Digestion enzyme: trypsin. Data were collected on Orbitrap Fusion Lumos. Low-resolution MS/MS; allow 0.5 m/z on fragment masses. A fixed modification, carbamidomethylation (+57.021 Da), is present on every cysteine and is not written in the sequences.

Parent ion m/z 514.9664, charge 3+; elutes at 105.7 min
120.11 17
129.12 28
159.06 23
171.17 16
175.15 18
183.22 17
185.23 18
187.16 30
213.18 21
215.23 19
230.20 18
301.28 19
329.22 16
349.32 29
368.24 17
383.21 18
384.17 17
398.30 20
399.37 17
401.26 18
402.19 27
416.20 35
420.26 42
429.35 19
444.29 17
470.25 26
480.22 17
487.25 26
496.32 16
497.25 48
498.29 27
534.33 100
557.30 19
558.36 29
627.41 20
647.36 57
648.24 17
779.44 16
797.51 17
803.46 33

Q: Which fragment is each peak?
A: 534.33 y5, 647.36 y6, 420.26 y4, 803.46 y8, 349.32 y3, 402.19 y4-H2O or y8++, 627.41 b6, 175.15 y1, 797.51 b8, 648.24 y6 13C, 496.32 b5-H2O or b10-H2O++, 171.17 b2

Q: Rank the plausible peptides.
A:
1. LGLETLLGVLNASSR (confidence 99%)

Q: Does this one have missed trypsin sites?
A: The peptide contains none.

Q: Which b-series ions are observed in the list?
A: b2, b6 and b8.

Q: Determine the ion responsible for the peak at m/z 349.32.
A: Ion: y3. m/z: 349.32. Corresponds to the last 3 residues (SSR), charge 1+.

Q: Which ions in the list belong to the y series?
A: y1, y3, y4, y5, y6 and y8.